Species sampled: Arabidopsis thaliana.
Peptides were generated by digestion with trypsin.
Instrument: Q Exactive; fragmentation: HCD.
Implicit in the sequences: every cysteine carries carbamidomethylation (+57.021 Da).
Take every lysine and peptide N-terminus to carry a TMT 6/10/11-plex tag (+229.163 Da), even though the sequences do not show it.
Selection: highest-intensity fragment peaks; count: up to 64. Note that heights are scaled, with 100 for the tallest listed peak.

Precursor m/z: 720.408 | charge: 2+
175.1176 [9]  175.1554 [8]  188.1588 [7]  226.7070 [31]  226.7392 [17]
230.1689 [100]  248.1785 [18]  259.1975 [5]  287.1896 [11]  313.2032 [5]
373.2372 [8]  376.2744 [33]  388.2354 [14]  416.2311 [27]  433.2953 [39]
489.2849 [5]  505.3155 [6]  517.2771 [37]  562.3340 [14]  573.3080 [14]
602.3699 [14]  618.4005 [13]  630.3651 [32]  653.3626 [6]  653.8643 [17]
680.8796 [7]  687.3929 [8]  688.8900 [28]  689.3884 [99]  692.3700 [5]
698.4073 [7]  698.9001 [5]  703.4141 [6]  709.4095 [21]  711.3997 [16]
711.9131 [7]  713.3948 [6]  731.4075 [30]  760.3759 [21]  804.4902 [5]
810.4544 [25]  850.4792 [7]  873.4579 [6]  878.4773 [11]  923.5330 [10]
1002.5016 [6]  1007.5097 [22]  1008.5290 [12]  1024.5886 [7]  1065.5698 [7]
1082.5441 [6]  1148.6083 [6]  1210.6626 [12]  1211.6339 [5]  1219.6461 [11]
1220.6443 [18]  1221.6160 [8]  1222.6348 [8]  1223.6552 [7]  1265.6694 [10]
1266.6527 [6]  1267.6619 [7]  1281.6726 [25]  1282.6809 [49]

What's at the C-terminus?
Lysine, i.e. K.

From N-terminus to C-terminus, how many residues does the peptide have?
The peptide is 9 residues long.

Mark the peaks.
{"y1": 376.2744, "y2": 433.2953, "y3": 562.3340, "y4": 709.4095, "y5": 810.4544, "y6": 923.5330, "y7": 1024.5886, "b1": 287.1896, "b2": 416.2311, "b3": 517.2771, "b4": 630.3651, "b5": 731.4075, "b6": 878.4773, "b7": 1007.5097, "y4-NH3": 692.3700, "b5-H2O": 713.3948, "a1": 259.1975, "a2": 388.2354, "a3": 489.2849, "a4": 602.3699, "a5": 703.4141, "a6": 850.4792, "parent-H2O++": 711.3997, "intact tag": 230.1689, "parent-H2O++ isotope": 711.9131, "b7 isotope": 1008.5290}

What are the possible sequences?
GETITFEGK
Probability: 0.99

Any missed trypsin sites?
None were missed.

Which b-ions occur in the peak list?
b1, b2, b3, b4, b5, b6 and b7.